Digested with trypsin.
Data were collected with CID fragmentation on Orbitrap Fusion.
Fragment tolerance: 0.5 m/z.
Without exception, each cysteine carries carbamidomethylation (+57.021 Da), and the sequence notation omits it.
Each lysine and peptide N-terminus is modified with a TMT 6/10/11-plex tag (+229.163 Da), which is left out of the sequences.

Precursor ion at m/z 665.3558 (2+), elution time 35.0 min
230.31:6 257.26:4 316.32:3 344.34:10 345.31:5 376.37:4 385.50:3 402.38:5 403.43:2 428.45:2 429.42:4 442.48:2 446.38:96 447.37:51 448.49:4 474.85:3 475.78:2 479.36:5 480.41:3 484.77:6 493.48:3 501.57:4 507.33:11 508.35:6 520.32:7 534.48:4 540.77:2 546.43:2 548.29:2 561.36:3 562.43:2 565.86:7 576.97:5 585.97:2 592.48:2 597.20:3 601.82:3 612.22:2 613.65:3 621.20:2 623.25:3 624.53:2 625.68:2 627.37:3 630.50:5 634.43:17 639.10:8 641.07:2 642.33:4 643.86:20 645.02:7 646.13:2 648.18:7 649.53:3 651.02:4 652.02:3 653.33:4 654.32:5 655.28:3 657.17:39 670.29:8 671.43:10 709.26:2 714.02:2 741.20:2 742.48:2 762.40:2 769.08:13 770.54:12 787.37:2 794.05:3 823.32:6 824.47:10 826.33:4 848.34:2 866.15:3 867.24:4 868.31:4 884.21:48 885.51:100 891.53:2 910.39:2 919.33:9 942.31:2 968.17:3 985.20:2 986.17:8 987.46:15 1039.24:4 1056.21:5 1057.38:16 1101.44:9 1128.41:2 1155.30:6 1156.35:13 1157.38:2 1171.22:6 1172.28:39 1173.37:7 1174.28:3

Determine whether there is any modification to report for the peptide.
Nope.

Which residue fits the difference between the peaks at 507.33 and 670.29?
The gap amounts to 162.96; the matching residue is tyrosine (Y) at residue mass 163.06.

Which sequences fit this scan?
NYYVDTAVR 99%

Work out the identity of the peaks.
y4 = 446.38; y5 = 561.36; y7 = 823.32; y8 = 986.17; b1 = 344.34; b2 = 507.33; b3 = 670.29; b5 = 884.21; b3-NH3 = 653.33; a1 = 316.32; a2 = 479.36; precursor-NH3++ = 657.17